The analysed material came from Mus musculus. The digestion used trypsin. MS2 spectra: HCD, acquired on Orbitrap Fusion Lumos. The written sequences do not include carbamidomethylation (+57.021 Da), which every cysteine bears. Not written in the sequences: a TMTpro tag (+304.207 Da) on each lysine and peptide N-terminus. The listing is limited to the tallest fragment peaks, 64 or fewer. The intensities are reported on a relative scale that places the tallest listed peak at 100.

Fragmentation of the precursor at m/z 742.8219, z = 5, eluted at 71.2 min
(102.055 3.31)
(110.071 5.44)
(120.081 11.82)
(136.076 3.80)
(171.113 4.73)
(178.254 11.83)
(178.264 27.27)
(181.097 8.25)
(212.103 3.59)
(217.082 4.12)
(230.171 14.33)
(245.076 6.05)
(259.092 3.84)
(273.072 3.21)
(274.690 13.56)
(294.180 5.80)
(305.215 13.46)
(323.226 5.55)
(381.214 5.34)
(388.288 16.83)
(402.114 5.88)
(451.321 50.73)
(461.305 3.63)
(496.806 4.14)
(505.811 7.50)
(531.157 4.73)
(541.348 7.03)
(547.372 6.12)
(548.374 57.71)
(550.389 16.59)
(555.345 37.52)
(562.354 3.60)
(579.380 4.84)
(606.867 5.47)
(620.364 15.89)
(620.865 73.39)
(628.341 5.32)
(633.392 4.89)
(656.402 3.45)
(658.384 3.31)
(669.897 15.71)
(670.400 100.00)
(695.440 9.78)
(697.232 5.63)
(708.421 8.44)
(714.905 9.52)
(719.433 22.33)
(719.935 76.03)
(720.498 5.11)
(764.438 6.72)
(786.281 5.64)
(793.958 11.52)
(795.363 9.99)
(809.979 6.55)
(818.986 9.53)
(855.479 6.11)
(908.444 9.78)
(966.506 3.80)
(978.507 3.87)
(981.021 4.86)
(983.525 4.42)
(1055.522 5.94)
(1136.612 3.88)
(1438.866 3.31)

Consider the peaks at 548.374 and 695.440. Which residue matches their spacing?
The interval measures 147.066 and matches phenylalanine (F), residue mass 147.068.

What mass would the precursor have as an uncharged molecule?
It is 3709.073 Da, since (m/z − 1.00728) × 5 gives that value.

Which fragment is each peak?
y(1) +K 451.321
y(2) +P 548.374
y(2)++ 274.690
y(3) +F 695.440
y(4) +C 855.479
y(5) +Q 983.525
y(6)++ +K 708.421
y(11)++ 981.021
y(14)++ +PTL 1136.612
b(4)++ 505.811
b(5)++ +V 555.345
b(6)++ +M 620.865
b(7)++ +V 670.400
b(8) +V 1438.866
b(8)++ 719.935
b(10)++ +PT 818.986
y(5)-NH3 966.506
b(4)-H2O++ 496.806
b(10)-H2O++ 809.979
ES internal 217.082
EE internal 259.092
EAK internal 633.392
Imm-E 102.055
Imm-F 120.081
whole tag 305.215

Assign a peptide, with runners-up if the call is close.
* KGESVMVVPTLSEEEAKQCFPK (0.99)

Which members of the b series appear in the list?
b4, b5, b6, b7, b8 and b10.

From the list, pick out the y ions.
y1, y2, y3, y4, y5, y6, y11 and y14.

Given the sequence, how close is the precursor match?
The error is +4.2 ppm, given a calculated m/z of 742.8188.